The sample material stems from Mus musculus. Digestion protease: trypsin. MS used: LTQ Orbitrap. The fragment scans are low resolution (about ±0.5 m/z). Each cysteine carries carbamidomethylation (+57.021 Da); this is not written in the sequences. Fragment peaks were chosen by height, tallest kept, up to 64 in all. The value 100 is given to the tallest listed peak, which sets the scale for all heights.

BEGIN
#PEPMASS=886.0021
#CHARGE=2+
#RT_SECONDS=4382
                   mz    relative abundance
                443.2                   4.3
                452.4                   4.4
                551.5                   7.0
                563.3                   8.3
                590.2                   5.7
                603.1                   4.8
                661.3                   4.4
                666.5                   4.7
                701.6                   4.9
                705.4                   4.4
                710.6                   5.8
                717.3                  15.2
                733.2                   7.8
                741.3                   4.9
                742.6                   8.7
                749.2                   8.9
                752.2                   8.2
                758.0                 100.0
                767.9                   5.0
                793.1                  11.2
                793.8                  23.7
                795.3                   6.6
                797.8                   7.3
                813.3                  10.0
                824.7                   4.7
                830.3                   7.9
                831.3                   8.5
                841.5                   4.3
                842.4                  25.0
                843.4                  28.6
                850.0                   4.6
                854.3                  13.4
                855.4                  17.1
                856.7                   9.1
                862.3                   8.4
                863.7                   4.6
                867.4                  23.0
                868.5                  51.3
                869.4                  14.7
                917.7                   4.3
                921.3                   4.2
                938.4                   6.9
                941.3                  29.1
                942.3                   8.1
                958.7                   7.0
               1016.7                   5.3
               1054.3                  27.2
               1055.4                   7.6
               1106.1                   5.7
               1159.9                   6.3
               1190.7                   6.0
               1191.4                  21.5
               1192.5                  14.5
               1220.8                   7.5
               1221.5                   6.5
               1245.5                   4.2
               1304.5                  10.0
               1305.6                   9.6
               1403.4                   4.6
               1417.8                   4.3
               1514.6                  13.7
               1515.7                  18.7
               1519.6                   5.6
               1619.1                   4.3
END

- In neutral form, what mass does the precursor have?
  Multiplying (m/z − 1.00728) by 2 gives a neutral mass of 1769.990 Da.

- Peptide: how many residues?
  Residue count: 17.

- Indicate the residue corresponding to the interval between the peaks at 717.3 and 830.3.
  Peak-to-peak difference 113.0; matches leucine or isoleucine (L/I), residue mass 113.1.

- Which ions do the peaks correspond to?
  666.5 y6, 854.3 y8, 941.3 y9, 1054.3 y10, 1191.4 y11, 1304.5 y12, 1417.8 y13, 1514.6 y14, 758.0 y14^2+, 793.8 y15^2+, 717.3 b7, 830.3 b8, 1519.6 b15, 813.3 b8-NH3, 1403.4 b14-NH3, 942.3 y9 isotope, 1055.4 y10 isotope, 1192.5 y11 isotope, 1305.6 y12 isotope

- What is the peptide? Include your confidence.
  NAAPILHLSGMDVTVVK(+6) (prob. 0.99)